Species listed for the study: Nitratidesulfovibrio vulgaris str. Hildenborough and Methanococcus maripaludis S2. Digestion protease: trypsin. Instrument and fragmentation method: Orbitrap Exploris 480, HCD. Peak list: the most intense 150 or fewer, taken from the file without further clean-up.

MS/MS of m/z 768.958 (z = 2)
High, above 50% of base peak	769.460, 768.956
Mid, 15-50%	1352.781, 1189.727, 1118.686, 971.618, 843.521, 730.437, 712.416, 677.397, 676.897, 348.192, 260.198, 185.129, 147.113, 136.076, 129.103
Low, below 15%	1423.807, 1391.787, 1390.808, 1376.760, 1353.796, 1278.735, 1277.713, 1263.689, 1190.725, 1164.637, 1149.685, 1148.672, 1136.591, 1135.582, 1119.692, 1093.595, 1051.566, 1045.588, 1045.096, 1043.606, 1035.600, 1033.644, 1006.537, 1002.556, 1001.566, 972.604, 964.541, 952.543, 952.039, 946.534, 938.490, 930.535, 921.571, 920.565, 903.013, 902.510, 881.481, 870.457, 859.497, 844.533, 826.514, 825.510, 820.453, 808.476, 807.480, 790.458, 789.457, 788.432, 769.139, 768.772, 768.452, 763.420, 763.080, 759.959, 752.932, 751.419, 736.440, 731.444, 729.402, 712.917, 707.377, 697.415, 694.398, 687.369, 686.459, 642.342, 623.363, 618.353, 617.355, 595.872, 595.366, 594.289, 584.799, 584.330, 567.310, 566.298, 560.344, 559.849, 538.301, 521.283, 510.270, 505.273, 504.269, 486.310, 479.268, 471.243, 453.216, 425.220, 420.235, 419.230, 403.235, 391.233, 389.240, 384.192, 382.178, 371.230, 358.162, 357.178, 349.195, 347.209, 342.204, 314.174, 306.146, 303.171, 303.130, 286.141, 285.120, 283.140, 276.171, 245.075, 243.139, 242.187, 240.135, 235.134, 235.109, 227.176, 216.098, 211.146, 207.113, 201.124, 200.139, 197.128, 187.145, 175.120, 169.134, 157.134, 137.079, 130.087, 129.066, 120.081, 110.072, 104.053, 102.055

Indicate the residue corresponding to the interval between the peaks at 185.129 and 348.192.
The residue matching the gap of 163.063 is tyrosine (Y), residue mass 163.063.

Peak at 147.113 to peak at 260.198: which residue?
Peak-to-peak difference 113.085; matches leucine or isoleucine (L/I), residue mass 113.084.

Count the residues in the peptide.
Peptide length = 13 residues.

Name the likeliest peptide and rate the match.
{"IAYAFKLLLDELK": "99%"}

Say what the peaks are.
y1	147.113
y2	260.198
y3	389.240
y4	504.269
y5	617.355
y6	730.437
y7	843.521
y8	971.618
y8^2	486.310
y9	1118.686
y9^2	559.849
y10	1189.727
y10^2	595.366
y11	1352.781
y11^2	676.897
y12^2	712.416
b2	185.129
b3	348.192
b4	419.230
b5	566.298
b6	694.398
b7	807.480
b8	920.565
b9	1033.644
b10	1148.672
b11	1277.713
b12	1390.808
y1-H2O	129.103
y1-NH3	130.087
y2-H2O	242.187
y3-H2O	371.230
y7-H2O	825.510
a2	157.134
a4	391.233
a5	538.301
precursor-H2O^2	759.959
precursor^2	768.956
internal-AY-CO	207.113
internal-LL	227.176
internal-AY	235.109
internal-DE	245.075
internal-FK	276.171
internal-AYA	306.146
internal-LLD	342.204
internal-AFK	347.209
internal-LDE	358.162
internal-YAF	382.178
internal-AYAF	453.216
internal-LLDE	471.243
internal-YAFK	510.270
immonium E	102.055
immonium F	120.081
immonium Y	136.076
immonium Y 13C	137.079
b3 13C	349.195
b4 13C	420.235
y4 13C	505.273
y10^2 13C	595.872
y5 13C	618.353
y11^2 13C	677.397
y12^2 13C	712.917
y6 13C	731.444
precursor^2 13C	769.460
b7 13C	808.476
y7-H2O 13C	826.514
b8 13C	921.571
y9 13C	1119.692
b10 13C	1149.685
y10 13C	1190.725
Likely co-fragmented peptide: TNSVVDALKLKEWILDNFAK/3 at m/z 768.76, with b2 216.098, b3 303.130, y5 594.289, y6 707.377, y8 1006.537, y9 1135.582, y11 1376.760